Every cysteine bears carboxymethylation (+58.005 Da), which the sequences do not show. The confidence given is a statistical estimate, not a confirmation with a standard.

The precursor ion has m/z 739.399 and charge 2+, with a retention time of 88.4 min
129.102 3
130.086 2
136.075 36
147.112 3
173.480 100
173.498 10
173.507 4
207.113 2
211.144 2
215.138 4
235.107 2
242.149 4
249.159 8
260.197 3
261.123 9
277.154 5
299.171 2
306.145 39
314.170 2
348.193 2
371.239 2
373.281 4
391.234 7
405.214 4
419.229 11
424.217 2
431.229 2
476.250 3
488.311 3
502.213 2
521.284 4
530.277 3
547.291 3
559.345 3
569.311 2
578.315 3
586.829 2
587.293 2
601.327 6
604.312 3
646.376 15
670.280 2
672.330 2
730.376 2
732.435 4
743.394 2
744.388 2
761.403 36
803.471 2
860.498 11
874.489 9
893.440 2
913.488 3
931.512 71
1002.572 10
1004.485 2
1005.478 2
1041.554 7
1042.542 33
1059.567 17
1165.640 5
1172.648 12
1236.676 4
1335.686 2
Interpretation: AAYLQGLN[+0.9840]SADLLK
Reliability: very strong
Monoisotopic mass: 1476.7824 Da; Cleavages seen: 11 of 13; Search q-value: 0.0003; Precursor neutral mass: 1476.783 Da
Fragment matches:
y1	147.112
y2	260.197
y3	373.281
y4	488.311
y5	559.345
y6	646.376
y7	761.403
y8	874.489
y9	931.512
y10	1059.567
y11	1172.648
y11^2	586.829
b3	306.145
b4	419.229
b5	547.291
b6	604.312
y1-H2O	129.102
y1-NH3	130.086
y7-H2O	743.394
y10-H2O	1041.554
y10-NH3	1042.542
y10-H2O^2	521.284
y11-NH3^2	578.315
a4	391.234
int AY-CO	207.113
int AY	235.107
int LQ	242.149
int YL-CO	249.159
int YL	277.154
int LQG	299.171
int AYL	348.193
int YLQ	405.214
int AYLQ	476.250
imm Y	136.075

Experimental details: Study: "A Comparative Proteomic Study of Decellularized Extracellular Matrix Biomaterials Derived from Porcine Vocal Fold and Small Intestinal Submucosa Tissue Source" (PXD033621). Sample from Sus scrofa. Vocal fold dECM made by NaCl lysis, nuclease and isopropanol washes, then cryomilling. Lysates run as a single stacking gel band, reduced with DTT, alkylated with iodoacetic acid, trypsin digested. Nano-LC C18 3 h gradient, Orbitrap Fusion, HCD top speed. For digestion, trypsin was used. Data were collected on Orbitrap Fusion.